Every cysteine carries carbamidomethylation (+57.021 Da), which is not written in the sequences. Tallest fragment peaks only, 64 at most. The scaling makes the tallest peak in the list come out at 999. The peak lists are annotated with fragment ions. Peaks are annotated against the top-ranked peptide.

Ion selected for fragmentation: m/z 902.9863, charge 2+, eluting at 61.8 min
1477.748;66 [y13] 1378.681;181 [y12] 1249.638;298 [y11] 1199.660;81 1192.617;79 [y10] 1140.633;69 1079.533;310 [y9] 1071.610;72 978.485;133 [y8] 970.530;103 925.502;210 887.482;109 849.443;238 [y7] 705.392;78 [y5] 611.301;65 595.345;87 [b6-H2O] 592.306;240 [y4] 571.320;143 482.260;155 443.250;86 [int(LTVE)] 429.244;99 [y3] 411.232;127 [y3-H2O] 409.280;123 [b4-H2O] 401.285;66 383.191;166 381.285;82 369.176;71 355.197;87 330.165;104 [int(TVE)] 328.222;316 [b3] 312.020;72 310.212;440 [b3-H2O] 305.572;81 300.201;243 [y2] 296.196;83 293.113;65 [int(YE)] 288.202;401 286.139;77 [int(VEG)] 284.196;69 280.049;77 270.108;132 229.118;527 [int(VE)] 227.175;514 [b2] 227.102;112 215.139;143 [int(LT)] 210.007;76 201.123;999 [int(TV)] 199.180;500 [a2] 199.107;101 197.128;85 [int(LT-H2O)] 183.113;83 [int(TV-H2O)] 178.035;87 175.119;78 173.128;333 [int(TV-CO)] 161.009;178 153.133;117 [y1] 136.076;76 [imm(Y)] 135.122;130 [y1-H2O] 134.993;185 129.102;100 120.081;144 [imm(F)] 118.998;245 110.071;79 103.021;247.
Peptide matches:
* ILTVEGLTEGSLYEFK(+6) - 99%
Elemental formula: C77[13C]6H131N17O27
Calculated monoisotopic mass: 1803.9602 Da
Mass error: -1.2 ppm
Intensity explained: 64%
Backbone bonds with an ion: 13 of 15
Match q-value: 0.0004
From protein: Myomesin 2 (Myom2, Q14BI5)
Organism: Mus musculus
Neutral mass: 1803.958 Da
Order not fixed by the main ion series: G10-S11

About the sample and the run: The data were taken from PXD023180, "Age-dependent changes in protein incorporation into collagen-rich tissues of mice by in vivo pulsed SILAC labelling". Sample species: Mus musculus. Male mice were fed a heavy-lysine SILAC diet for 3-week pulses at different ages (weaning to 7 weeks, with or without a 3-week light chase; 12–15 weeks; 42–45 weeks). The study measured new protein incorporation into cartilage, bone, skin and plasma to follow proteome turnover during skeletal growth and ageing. Experimental condition: treatment: pulsed SILAC heavy lysine diet. Enzymatic digestion was performed using trypsin. Spectra were acquired by HCD fragmentation.